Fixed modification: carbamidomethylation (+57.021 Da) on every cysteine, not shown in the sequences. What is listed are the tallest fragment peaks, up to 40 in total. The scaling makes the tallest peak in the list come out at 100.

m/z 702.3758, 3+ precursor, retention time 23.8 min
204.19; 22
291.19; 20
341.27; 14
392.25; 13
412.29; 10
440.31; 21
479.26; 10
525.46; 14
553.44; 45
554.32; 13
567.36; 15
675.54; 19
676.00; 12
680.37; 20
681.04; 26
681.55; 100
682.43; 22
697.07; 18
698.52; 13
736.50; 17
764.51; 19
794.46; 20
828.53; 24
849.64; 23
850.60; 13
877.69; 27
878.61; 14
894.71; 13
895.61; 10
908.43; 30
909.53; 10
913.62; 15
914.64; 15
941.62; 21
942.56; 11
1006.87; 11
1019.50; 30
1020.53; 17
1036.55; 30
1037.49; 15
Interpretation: GRLLIQM[Oxidation]LKQNNSNSTSGK [secure]
Mods: oxidation on M7
Theoretical neutral mass: 2104.1059 Da
Explained intensity: 64%
Cleavages seen: 13 of 18
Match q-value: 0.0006
Residues the ladder does not order: G1-L4, S13-N14, G18-K19
Fragment assignments:
mz,ion
204.19,y2
291.19,y3
392.25,y4
479.26,y5
680.37,y7
794.46,y8
908.43,y9
1036.55,y10
440.31,b4
553.44,b5
681.55,b6
828.53,b7
941.62,b8
1019.50,y10-NH3
525.46,a5
913.62,a8
554.32,b5+i
682.43,b6+i
909.53,y9+i
942.56,b8+i
1020.53,y10-NH3+i
1037.49,y10+i

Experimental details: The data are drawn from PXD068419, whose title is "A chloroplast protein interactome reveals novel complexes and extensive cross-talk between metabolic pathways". The biological material was derived from Chlamydomonas reinhardtii. Conditions of this sample: material: cells; genotype: expressing Venus-3xFLAG-tagged chloroplast protein; treatment: anti-FLAG affinity purification; medium: TP medium, air bubbling, 150 umol photons m-2 s-1 light; extract: FLAG pull-down eluate, in-gel tryptic digest. Cleavage enzyme: trypsin. Instrument used: Orbitrap Fusion Lumos. Fragment tolerance: 0.5 m/z.